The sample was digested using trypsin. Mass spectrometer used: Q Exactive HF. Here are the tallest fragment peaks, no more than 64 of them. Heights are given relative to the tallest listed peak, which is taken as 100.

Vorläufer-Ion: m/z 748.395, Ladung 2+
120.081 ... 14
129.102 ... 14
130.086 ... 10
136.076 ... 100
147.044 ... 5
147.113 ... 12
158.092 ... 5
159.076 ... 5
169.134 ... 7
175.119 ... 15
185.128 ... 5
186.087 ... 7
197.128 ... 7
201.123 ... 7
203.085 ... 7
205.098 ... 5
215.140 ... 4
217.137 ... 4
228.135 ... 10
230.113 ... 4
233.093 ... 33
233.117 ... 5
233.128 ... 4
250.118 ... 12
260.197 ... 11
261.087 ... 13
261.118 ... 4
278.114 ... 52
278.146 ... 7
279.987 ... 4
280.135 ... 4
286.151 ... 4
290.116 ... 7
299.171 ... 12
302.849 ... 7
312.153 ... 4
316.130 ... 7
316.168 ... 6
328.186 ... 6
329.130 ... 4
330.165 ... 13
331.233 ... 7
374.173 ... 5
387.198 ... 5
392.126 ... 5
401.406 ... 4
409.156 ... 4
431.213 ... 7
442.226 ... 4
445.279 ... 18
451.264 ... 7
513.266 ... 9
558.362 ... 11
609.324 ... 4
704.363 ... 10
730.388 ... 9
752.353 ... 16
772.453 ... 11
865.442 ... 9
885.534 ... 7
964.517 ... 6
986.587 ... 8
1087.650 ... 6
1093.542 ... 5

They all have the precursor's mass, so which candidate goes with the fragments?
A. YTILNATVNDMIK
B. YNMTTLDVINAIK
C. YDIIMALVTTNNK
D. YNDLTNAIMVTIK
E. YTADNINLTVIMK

B, peptide YNMTTLDVINAIK. Matched b and y ion counts: 2 for A, 11 for B, 1 for C, 3 for D and 1 for E.

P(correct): 99%
Fragment assignments: {"immonium Y": 136.076, "b2": 278.114, "y4": 445.279, "y1-H2O": 129.102, "b2-NH3": 261.087, "internal TLD": 330.165, "y1": 147.113, "internal INA": 299.171, "a2": 250.118, "y5": 558.362, "y2": 260.197, "y7": 772.453, "internal IN": 228.135, "y1-NH3": 130.086, "y9": 986.587, "internal NA": 186.087, "y8": 885.534, "internal TTLD": 431.213, "internal TL-H2O": 197.128, "y3": 331.233, "internal LDV": 328.186, "y10": 1087.650, "internal NA-CO": 158.092, "b3-NH3": 392.126, "internal AI": 185.128, "b3": 409.156, "internal DVIN": 442.226, "internal TL": 215.140, "internal TLD-H2O": 312.153}